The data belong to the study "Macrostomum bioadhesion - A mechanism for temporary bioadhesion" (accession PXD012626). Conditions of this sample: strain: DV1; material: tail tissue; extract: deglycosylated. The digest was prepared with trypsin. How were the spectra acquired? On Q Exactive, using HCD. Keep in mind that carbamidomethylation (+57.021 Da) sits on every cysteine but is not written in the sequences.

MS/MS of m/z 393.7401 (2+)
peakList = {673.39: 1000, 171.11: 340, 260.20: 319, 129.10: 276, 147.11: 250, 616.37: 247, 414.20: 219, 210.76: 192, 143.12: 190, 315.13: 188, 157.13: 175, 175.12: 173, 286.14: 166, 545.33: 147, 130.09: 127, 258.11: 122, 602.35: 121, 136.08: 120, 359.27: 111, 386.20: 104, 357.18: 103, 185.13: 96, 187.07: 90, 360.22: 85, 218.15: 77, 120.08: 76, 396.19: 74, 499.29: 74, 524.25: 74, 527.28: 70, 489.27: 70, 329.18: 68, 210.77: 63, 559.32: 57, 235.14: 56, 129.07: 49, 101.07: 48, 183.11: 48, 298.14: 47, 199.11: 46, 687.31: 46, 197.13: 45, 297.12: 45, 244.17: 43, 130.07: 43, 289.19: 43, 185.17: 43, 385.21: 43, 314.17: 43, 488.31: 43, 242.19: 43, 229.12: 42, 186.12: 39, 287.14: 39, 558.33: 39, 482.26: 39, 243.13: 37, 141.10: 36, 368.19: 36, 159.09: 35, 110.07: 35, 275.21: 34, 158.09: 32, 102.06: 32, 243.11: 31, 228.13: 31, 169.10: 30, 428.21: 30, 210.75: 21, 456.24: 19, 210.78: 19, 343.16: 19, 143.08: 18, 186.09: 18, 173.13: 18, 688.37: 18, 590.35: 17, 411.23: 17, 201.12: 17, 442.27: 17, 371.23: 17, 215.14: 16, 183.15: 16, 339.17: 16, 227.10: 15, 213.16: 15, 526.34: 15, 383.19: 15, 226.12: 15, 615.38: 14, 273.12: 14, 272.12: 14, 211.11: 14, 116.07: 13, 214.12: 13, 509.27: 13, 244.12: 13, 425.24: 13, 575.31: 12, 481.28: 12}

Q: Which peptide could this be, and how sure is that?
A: {"LGAGEVIK": 0.99}

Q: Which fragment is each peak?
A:
102.06	E immonium
129.10	y1-H2O
130.09	y1-NH3
143.12	a2
147.11	y1
171.11	b2
186.09	internal-GAG
242.19	y2-H2O
258.11	internal-AGE
260.20	y2
286.14	internal-GEV
315.13	internal-GAGE
357.18	internal-AGEV
359.27	y3
428.21	b5
488.31	y4
499.29	a6
509.27	b6-H2O
527.28	b6
545.33	y5
616.37	y6
673.39	y7

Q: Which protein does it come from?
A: peptidylprolyl isomerase (BOX15_Mlig028979g1, A0A267F7U4), residues 51 to 58.

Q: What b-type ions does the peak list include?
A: b2, b5 and b6.

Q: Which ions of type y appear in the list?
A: y1, y2, y3, y4, y5, y6 and y7.